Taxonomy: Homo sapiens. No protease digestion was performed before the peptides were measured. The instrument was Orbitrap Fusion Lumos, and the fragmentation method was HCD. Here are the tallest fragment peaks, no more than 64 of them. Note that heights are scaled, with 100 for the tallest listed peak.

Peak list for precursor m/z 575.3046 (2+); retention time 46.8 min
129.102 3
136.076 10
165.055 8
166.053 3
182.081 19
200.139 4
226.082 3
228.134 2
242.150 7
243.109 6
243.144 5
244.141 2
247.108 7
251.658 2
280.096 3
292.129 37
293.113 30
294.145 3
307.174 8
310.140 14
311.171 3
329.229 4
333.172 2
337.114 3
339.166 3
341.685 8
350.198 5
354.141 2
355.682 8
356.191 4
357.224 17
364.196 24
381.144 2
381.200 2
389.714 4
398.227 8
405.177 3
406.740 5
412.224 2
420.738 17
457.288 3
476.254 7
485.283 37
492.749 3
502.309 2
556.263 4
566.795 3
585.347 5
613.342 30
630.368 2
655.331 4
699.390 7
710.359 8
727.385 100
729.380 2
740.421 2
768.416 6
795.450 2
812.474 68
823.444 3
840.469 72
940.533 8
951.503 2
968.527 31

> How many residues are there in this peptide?
Its length is 9 residues.

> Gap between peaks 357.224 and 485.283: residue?
A residue mass of 128.059, that of glutamine (Q), matches the observed gap of 128.059.

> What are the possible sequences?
{"RSIQQNIQY": 0.99}

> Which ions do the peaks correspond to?
ion	m/z
y1+	182.08
y2+	310.14
b2+	244.14
b3+	357.22
b4+	485.28
b4++	243.14
b5+	613.34
b5++	307.17
b6+	727.39
b6++	364.20
b7+	840.47
b7++	420.74
b8+	968.53
y2-H2O+	292.13
y2-NH3+	293.11
b6-NH3+	710.36
b6-NH3++	355.68
b7-NH3+	823.44
b7-NH3++	412.22
b8-NH3+	951.50
b8-NH3++	476.25
a3+	329.23
a4+	457.29
a5+	585.35
a6+	699.39
a7+	812.47
a8+	940.53
parent-NH3++	566.80
int(NI-CO)	200.14
int(NI)	228.13
int(IQ)	242.15
int(QN)	243.11
int(QNI)	356.19
imm(Y)	136.08